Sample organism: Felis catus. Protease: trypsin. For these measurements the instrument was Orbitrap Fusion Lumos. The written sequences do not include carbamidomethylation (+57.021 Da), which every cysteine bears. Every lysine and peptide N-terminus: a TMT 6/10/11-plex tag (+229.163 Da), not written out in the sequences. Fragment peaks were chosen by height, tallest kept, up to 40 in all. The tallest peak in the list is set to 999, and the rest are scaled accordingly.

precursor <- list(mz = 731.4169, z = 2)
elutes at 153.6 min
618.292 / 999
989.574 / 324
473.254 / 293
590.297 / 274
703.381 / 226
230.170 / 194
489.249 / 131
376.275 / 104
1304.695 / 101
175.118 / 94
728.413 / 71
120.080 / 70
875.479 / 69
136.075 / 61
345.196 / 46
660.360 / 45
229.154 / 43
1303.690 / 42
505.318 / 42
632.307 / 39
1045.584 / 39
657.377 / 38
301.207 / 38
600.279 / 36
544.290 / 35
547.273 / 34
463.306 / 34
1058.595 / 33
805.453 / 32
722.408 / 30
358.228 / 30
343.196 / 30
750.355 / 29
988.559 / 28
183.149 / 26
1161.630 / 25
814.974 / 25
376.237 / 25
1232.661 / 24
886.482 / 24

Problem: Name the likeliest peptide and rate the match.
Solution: AGN[Deamidated]ALAFLGLER
Assignment confidence: almost certain

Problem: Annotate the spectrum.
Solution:
y1	175.12
y7	805.45
y9	989.57
y11	1161.63
b1	301.21
b2	358.23
b3	473.25
b4	544.29
b5	657.38
b6	728.41
b7	875.48
b8	988.56
b9	1045.58
prec-H2O++	722.41
imm. F	120.08
tag ion	230.17

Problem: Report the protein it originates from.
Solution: 2-amino-3-carboxymuconate-6-semialdehyde decarboxylase (ACMSD, A0ABI7Y5Y0), residues 321 to 332.

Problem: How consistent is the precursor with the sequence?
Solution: A theoretical m/z of 731.4168 puts the error at +0.2 ppm.